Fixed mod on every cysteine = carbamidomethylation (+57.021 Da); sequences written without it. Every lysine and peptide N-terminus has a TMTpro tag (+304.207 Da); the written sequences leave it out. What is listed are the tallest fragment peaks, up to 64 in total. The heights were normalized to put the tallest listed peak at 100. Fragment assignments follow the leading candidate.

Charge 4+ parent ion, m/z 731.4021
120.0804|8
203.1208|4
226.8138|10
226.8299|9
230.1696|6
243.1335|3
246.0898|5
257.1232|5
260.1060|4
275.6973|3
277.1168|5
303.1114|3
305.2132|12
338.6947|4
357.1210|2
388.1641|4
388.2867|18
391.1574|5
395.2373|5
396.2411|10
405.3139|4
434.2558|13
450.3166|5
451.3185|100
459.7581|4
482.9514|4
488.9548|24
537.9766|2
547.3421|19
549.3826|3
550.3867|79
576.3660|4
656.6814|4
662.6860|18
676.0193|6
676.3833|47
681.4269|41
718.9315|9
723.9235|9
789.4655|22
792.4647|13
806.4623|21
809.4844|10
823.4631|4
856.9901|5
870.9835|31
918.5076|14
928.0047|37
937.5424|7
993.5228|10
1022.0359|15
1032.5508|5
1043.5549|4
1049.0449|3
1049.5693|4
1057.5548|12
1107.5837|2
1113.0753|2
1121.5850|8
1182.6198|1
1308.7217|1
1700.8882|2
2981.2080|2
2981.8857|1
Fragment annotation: y1 = 451.32 | y2 = 550.39 | y2^2 = 275.70 | y3 = 681.43 | y4 = 809.48 | y6 = 937.54 | y8 = 1182.62 | b1 = 434.26 | b2 = 547.34 | b3 = 676.38 | b4 = 789.47 | b5 = 918.51 | b6 = 1032.55 | b8^2 = 806.46 | b9^2 = 870.98 | b10^2 = 928.00 | b11^2 = 993.52 | b12^2 = 1022.04 | b13^2 = 1057.55 | b14^2 = 1121.59 | y4-NH3 = 792.46 | b7-H2O^2 = 723.92 | b13-NH3^2 = 1049.04 | b14-NH3^2 = 1113.08 | internal-IE = 243.13 | internal-NM = 246.09 | internal-GAQ = 257.12 | internal-QM = 260.11 | internal-FE = 277.12 | internal-NMG = 303.11 | internal-MGAQ = 388.16 | internal-FEN = 391.16 | internal-ENKF = 823.46 | F immonium = 120.08 | whole tag = 305.21
Leading candidate: EIELENKFENMGAQMVK
How sure: 99%
PTMs: only the fixed ones
Chemical formula: C110[13C]21H215N25[15N]6O38S2
Theoretical neutral mass: 2921.5812 Da
Mass error: -0.7 ppm
Share of listed intensity explained: 77%
Bonds covered: 15 of 16
Source protein: Chaperonin GroEL (groEL, Q6MRI1)
Protein positions: 58-74
Organism: Bdellovibrio bacteriovorus
Order not fixed by the main ion series: K7-F8

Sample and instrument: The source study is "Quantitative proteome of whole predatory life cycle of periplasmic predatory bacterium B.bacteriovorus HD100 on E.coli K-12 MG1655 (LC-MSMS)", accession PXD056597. Sample from Bdellovibrio bacteriovorus HD100. Experimental condition: strain: HD100 and K-12 MG1655; material: cell pellet; genotype: wild type; medium: Ca/HEPES buffer. Digestion: trypsin. The instrument was Orbitrap Fusion Lumos.